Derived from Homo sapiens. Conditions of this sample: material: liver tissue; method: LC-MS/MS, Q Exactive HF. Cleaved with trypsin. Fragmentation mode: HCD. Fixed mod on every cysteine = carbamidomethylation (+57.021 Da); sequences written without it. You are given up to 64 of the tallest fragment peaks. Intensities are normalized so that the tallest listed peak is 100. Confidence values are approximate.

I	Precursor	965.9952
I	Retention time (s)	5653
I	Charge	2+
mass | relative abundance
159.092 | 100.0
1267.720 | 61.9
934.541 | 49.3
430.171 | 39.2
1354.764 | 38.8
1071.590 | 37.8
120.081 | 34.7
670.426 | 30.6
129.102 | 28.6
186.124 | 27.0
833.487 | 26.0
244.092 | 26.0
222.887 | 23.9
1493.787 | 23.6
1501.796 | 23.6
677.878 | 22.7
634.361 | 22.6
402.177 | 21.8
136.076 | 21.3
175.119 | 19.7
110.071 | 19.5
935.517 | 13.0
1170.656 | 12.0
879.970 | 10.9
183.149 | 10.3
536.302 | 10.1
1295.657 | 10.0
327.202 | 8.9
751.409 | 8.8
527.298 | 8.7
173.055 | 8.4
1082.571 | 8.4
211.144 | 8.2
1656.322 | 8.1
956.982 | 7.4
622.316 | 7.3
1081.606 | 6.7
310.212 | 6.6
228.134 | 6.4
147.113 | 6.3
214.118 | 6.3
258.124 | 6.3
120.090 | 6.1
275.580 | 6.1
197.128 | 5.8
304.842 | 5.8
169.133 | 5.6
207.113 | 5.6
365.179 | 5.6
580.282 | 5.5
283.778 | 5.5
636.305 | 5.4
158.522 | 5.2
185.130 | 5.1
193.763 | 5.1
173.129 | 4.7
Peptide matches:
1. [Carbamyl]-EAWFSPVHTYPLLATR, very strong
Modifications: carbamylation on the N-terminus
Share of listed intensity explained: 74%
Cleavages seen: 11 of 15
Source protein: Beta-1-syntrophin (SNTB1, Q13884)
Protein positions: 364-379
Annotation: W immonium (159.09), y11 (1267.72), y8 (934.54), b3 (430.17), y12 (1354.76), y9 (1071.59), F immonium (120.08), y6 (670.43), y7 (833.49), b2 (244.09), y13 (1501.80), y12 2+ (677.88), y11 2+ (634.36), a3 (402.18), Y immonium (136.08), y1 (175.12), H immonium (110.07), y10 (1170.66), y15 2+ (879.97), internal PL-CO (183.15), y9 2+ (536.30), y13 2+ (751.41), y9-H2O 2+ (527.30), b1 (173.06), internal PL (211.14), precursor-H2O 2+ (956.98), internal AW (258.12), internal PV (197.13), internal PV-CO (169.13), internal LA (185.13)